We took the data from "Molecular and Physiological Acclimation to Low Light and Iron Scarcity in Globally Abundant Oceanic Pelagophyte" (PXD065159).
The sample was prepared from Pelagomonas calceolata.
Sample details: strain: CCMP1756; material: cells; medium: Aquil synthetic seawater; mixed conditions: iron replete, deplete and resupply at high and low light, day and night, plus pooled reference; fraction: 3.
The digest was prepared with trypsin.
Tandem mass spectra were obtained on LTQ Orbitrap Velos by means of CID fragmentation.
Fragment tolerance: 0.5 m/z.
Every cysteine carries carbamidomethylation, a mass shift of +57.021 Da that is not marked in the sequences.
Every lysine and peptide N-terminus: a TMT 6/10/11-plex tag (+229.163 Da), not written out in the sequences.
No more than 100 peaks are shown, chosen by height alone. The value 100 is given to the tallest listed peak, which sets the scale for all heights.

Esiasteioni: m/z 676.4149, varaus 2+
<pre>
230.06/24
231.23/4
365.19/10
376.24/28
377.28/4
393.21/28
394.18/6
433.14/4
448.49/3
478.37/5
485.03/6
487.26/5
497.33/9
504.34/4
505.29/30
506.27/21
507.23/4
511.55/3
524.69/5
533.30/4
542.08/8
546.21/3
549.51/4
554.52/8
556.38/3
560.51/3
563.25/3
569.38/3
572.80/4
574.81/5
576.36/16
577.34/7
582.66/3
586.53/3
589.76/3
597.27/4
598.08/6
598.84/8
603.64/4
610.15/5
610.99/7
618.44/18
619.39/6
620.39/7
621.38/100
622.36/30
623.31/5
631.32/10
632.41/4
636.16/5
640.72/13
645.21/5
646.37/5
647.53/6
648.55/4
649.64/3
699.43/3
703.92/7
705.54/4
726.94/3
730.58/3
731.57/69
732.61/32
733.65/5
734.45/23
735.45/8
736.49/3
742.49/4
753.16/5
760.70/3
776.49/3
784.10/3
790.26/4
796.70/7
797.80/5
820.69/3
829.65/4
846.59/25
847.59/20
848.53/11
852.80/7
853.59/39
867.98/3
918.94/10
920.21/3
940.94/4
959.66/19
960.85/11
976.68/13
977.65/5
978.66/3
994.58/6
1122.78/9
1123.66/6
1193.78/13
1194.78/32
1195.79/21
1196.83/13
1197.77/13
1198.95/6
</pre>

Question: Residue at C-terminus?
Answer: Lysine (K)

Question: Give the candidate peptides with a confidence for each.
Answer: YLDLIEK (0.99)

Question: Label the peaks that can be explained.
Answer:
376.24	y1
505.29	y2
618.44	y3
731.57	y4
846.59	y5
959.66	y6
393.21	b1
621.38	b3
734.45	b4
847.59	b5
976.68	b6
365.19	a1
478.37	a2
377.28	y1+i
394.18	b1+i
619.39	y3+i
622.36	b3+i
732.61	y4+i
735.45	b4+i
848.53	b5+i
960.85	y6+i
977.65	b6+i

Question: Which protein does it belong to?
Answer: DNA replication complex GINS protein SLD5 (PECAL_1P02180, A0A8J2WPJ6), residues 141 to 147.

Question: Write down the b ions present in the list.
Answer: b1, b3, b4, b5 and b6.

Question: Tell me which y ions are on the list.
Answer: y1, y2, y3, y4, y5 and y6.